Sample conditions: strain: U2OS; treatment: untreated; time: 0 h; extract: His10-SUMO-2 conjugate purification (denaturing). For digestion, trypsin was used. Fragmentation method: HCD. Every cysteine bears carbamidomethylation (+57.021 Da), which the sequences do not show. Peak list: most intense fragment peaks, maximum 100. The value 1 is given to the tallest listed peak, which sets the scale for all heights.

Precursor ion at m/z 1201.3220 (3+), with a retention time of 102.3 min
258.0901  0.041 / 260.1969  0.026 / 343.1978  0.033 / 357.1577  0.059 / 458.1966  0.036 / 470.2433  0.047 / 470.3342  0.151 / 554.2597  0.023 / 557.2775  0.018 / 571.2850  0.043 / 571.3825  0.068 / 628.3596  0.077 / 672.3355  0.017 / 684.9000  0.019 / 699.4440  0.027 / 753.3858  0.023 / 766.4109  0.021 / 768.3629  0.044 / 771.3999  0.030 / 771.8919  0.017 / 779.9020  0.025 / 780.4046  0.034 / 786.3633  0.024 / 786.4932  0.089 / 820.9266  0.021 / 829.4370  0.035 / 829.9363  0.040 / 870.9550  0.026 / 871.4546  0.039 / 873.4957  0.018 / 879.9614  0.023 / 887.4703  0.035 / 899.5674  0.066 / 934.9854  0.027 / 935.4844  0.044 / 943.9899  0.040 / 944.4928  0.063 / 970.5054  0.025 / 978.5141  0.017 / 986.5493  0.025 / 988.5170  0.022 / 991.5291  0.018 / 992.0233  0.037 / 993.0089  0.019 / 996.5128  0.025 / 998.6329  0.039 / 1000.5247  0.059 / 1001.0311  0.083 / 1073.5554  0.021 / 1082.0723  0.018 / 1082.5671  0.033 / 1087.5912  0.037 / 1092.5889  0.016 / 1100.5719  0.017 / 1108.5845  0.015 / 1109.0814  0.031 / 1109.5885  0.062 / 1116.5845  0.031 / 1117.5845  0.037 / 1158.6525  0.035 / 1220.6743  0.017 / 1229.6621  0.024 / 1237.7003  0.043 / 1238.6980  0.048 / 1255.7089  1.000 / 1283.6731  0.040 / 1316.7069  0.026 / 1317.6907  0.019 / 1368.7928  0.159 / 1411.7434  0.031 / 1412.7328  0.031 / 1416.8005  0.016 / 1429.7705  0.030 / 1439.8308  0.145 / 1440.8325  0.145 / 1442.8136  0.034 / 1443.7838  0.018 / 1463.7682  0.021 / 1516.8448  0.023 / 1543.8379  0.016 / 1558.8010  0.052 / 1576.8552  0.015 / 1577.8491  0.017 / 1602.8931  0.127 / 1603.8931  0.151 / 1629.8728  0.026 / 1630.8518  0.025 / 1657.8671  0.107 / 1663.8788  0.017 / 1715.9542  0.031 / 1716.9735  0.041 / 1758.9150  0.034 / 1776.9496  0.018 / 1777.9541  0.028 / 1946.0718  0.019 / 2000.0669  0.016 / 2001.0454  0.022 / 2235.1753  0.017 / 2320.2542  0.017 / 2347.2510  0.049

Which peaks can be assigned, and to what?
260.1969 is y2 +LK, 470.3342 is y4 +PL, 571.3825 is y5 +T, 699.4440 is y6 +Q, 998.6329 is y9 +VLS, 1158.6525 is y10 +C, 1255.7089 is y11 +P, 628.3596 is y11^2+, 1368.7928 is y12 +L, 684.9000 is y12^2+, 1439.8308 is y13 +A, 1602.8931 is y14 +Y, 458.1966 is b4, 571.2850 is b5 +L, 672.3355 is b6 +T, 771.3999 is b7 +V, 1283.6731 is b11, 1558.8010 is b13 +QF, 779.9020 is b13^2+, 1657.8671 is b14 +V, 829.4370 is b14^2+, 1758.9150 is b15 +T, 879.9614 is b15^2+, 943.9899 is b16^2+ +Q, 2000.0669 is b17 +L, 1000.5247 is b17^2+, 1082.0723 is b18^2+ +Y, 1117.5845 is b19^2+ +A, 2347.2510 is b20 +L, 1237.7003 is y11-H2O, 554.2597 is b5-NH3, 753.3858 is b7-H2O, 820.9266 is b14-NH3^2+, 870.9550 is b15-H2O^2+, 871.4546 is b15-NH3^2+, 934.9854 is b16-H2O^2+, 935.4844 is b16-NH3^2+, 991.5291 is b17-H2O^2+, 992.0233 is b17-NH3^2+, 1073.5554 is b18-NH3^2+, 1108.5845 is b19-H2O^2+, 1629.8728 is a14, 258.0901 is PC internal, 343.1978 is QLT internal, 357.1577 is PCV internal, 470.2433 is LPCV internal, 557.2775 is PCVLS internal, 780.4046 is b13^2+ M+1, 829.9363 is b14^2+ M+1, 944.4928 is b16^2+ M+1, 1001.0311 is b17^2+ M+1, 1082.5671 is b18^2+ M+1, 1109.0814 is b19-H2O^2+ M+1, 1109.5885 is b19-H2O^2+ M+2, 1238.6980 is y11-H2O M+1, 1440.8325 is y13 M+1, 1603.8931 is y14 M+1

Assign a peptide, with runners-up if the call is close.
SQNQLTVNELRQFVTQLYALPCVLSQTPLLK
Probability correct: 99%
Other contenders: none

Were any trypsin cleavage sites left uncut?
1 in total, after R11.

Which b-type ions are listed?
b4, b5, b6, b7, b11, b13, b14, b15, b16, b17, b18, b19 and b20.